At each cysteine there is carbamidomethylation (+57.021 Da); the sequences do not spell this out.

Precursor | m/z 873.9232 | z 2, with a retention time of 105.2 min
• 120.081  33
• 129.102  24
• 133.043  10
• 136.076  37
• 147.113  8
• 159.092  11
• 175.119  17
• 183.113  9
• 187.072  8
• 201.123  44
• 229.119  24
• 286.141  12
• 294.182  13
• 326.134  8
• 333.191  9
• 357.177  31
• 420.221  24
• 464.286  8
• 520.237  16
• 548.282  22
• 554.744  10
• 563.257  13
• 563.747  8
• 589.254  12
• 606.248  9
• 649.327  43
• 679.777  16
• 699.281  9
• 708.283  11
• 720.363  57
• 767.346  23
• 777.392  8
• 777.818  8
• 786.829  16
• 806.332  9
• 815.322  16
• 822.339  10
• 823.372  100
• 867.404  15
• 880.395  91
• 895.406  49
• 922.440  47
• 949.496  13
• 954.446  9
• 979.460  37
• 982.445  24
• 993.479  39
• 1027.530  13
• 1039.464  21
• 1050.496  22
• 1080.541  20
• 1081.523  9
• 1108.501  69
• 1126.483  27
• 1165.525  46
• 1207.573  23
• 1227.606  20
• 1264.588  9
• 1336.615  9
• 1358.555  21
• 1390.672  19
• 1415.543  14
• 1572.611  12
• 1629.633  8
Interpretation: DLQYFMDDAALAVFK
Reliability: 0.99
PTMs: none | Precursor error: -0.9 ppm | Intensity explained: 22% | Protein match: CbbX protein (cbbX, D8LPQ0) | Organism: Ectocarpus siliculosus
Peak assignments: 147.113 is y1; 294.182 is y2; 464.286 is y4; 949.496 is y9; 1080.541 is y10; 1227.606 is y11; 1390.672 is y12; 229.119 is b2; 357.177 is b3; 520.237 is b4; 129.102 is y1-H2O; 201.123 is a2; 120.081 is imm(F); 136.076 is imm(Y)

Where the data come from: Sample: Ectocarpus siliculosus. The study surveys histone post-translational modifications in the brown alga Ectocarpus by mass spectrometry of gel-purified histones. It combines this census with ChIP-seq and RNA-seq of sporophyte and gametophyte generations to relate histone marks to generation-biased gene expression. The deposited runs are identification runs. Sample details: strain: Ec32; material: histones from isolated nuclei; extract: acid-extracted histones, SDS-PAGE gel band, protease digest. The digesting enzyme was trypsin. Setup: Q Exactive HF-X, HCD.